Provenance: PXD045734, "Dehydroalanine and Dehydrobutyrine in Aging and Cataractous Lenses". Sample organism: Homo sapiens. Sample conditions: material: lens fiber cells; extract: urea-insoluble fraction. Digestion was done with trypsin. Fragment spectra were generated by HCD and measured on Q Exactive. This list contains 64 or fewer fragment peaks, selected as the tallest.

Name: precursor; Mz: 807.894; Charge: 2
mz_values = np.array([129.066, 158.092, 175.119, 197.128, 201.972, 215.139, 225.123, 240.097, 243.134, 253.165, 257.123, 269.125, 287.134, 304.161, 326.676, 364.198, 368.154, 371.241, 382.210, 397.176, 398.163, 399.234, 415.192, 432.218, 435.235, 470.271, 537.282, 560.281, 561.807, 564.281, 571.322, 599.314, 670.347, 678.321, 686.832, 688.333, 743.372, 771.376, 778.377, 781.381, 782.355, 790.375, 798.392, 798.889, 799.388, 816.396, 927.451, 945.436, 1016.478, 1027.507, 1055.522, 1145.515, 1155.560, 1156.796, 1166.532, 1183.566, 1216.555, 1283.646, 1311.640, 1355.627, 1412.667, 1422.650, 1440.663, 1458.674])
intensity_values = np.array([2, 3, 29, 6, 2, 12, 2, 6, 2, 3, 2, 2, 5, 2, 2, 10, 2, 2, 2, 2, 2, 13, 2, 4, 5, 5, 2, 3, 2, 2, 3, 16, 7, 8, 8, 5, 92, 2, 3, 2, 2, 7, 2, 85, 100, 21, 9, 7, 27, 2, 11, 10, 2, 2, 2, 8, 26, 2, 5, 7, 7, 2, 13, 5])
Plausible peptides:
1. EIRAEAEQQQQER: almost certain, 99%
Modifications: none | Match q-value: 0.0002 | From protein: Phakinin (BFSP2, Q13515) | Position in protein: 376-388 | Taxon: Homo sapiens | Measured neutral mass: 1613.773 Da | Order taken from the database: none
Assignments: [(158.092, "y(1)-NH3"), (175.119, "y(1)"), (215.139, "a(2)"), (225.123, "b(2)-H2O"), (243.134, "b(2)"), (257.123, "int(QQ)"), (287.134, "y(2)-NH3"), (304.161, "y(2)"), (326.676, "b(6)-H2O^2+"), (371.241, "a(3)"), (382.210, "b(3)-NH3"), (399.234, "b(3)"), (415.192, "y(3)-NH3"), (432.218, "y(3)"), (470.271, "b(4)"), (560.281, "y(4)"), (571.322, "a(5)"), (599.314, "b(5)"), (670.347, "b(6)"), (678.321, "y(11)-NH3^2+"), (686.832, "y(11)^2+"), (688.333, "y(5)"), (743.372, "y(12)^2+"), (781.381, "b(7)-H2O"), (782.355, "b(7)-NH3"), (798.392, "y(6)-H2O"), (798.889, "prec-H2O^2+"), (799.388, "b(7)"), (816.396, "y(6)"), (927.451, "b(8)"), (945.436, "y(7)"), (1016.478, "y(8)"), (1055.522, "b(9)"), (1145.515, "y(9)"), (1166.532, "b(10)-NH3"), (1183.566, "b(10)"), (1216.555, "y(10)"), (1311.640, "b(11)"), (1355.627, "y(11)-NH3"), (1412.667, "a(12)"), (1422.650, "b(12)-H2O"), (1440.663, "b(12)")]